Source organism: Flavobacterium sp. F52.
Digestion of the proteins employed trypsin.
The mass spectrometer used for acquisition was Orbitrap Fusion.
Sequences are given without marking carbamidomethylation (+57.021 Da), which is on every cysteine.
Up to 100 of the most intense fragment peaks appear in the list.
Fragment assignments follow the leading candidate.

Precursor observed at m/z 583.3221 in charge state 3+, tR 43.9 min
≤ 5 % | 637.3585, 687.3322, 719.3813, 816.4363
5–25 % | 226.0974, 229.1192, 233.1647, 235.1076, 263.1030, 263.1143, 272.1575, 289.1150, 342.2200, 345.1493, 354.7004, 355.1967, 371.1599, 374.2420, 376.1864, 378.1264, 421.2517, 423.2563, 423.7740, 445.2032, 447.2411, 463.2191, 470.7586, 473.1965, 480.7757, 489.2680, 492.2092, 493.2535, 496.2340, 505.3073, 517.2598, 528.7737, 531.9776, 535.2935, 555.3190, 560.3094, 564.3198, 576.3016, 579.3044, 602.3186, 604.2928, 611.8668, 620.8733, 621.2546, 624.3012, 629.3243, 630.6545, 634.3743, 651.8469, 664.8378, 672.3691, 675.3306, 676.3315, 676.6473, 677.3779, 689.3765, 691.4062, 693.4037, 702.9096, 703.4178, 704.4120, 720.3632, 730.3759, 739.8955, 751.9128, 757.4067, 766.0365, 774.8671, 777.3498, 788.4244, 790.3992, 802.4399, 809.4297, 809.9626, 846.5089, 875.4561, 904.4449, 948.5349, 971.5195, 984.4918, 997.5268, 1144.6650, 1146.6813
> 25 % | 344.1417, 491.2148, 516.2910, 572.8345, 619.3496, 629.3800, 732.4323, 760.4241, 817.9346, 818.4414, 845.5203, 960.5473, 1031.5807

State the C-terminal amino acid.
Arginine (R)

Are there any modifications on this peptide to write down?
No, none to report.

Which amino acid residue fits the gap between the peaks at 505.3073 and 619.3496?
The residue matching the gap of 114.0423 is asparagine (N), residue mass 114.0429.

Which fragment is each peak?
b2 = 229.1192 | int. DF-28 = 235.1076 | int. DF = 263.1030 | b3 = 344.1417 | int. FLL = 374.2420 | int. DFL = 376.1864 | int. DDF = 378.1264 | y7^2+ = 423.2563 | a4 = 463.2191 | b4-18 = 473.1965 | y8^2+ = 480.7757 | int. DFLL = 489.2680 | b4 = 491.2148 | y4 = 505.3073 | y9^2+ = 516.2910 | y10-17^2+ = 564.3198 | y10^2+ = 572.8345 | a5 = 576.3016 | y5-17 = 602.3186 | b5 = 604.2928 | y5 = 619.3496 | y11-17^2+ = 620.8733 | y11^2+ = 629.3800 | y12^2+ = 702.9096 | y12^2+ isotope = 703.4178 | y6 = 732.4323 | y13-17^2+ = 751.9128 | y13^2+ = 760.4241 | b7 = 788.4244 | y14-17^2+ = 809.4297 | y14^2+ = 817.9346 | y14^2+ isotope = 818.4414 | y7 = 845.5203 | y8 = 960.5473 | y9 = 1031.5807 | y10 = 1144.6650

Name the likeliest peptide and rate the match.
{"LDDFLLADILNTTKR": "99%"}

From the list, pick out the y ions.
y4, y5, y6, y7, y8, y9, y10, y11, y12, y13 and y14.